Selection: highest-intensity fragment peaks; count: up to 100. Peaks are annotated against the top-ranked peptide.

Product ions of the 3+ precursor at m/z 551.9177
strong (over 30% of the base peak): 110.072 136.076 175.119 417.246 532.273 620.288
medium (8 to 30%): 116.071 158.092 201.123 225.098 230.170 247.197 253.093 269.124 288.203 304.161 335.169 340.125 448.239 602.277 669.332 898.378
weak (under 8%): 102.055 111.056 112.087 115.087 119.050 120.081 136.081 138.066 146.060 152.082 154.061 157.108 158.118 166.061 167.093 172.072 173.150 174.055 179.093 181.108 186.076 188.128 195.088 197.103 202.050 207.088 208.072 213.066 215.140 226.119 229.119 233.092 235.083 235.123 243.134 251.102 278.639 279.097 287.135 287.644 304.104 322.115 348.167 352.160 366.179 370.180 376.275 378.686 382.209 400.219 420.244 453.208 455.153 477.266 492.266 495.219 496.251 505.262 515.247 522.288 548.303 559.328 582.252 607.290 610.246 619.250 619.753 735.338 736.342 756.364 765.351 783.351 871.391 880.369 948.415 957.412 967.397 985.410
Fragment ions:
- 102.055: Imm-E
- 110.072: Imm-H
- 112.087: Imm-R-NH3
- 136.076: Imm-Y
- 157.108: y1-H2O
- 158.092: y1-NH3
- 175.119: y1
- 197.103: int. SH-CO
- 201.123: int. DI-CO
- 207.088: int. SH-H2O
- 215.140: int. IE-CO
- 225.098: int. SH
- 229.119: int. DI
- 230.170: tag ion
- 243.134: int. IE
- 251.102: int. DY-CO
- 253.093: int. HD
- 279.097: int. DY
- 287.135: y2-NH3
- 304.161: y2
- 322.115: int. DSH-H2O
- 335.169: y5^2
- 340.125: int. DSH
- 366.179: int. HDI
- 378.686: y6^2
- 400.219: y3-NH3
- 417.246: y3
- 420.244: a1
- 448.239: b1
- 453.208: int. SHDI
- 455.153: int. DSHD
- 477.266: a2
- 495.219: int. HDIE
- 505.262: b2
- 515.247: y4-NH3
- 532.273: y4
- 602.277: b3-H2O
- 610.246: b8-H2O^2
- 619.250: b8^2
- 619.753: b8^2 M+1
- 620.288: b3
- 669.332: y5
- 756.364: y6
- 783.351: b4
- 871.391: y7
- 880.369: b5-H2O
- 898.378: b5
- 957.412: a6
- 967.397: b6-H2O
- 985.410: b6
Interpretation: (+229.16)-W(+31.99)GDYDSHDIER (confidence 90%)
PTMs: a TMT 6/10/11-plex tag on the N-terminus and dioxidation on W1
Calculated mass: 1652.7270 Da
Bond coverage: 10 of 10
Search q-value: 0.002
Protein's organism: Mus musculus
Stretches of unproven order: none

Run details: Material from Mus musculus was analysed. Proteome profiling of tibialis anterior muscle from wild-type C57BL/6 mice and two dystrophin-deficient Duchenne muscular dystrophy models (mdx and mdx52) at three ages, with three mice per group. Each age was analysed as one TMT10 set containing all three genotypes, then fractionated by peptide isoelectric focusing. Sample details: strain: C57BL/6 background; material: tibialis anterior muscle; health: mixed: healthy and Duchenne muscular dystrophy models; time: 80 weeks of age; multiplexed genotypes: wild type, mdx, mdx52 (3 mice each); fraction: IEF fraction 26. The digestion used trypsin. These are HCD spectra acquired on Q Exactive.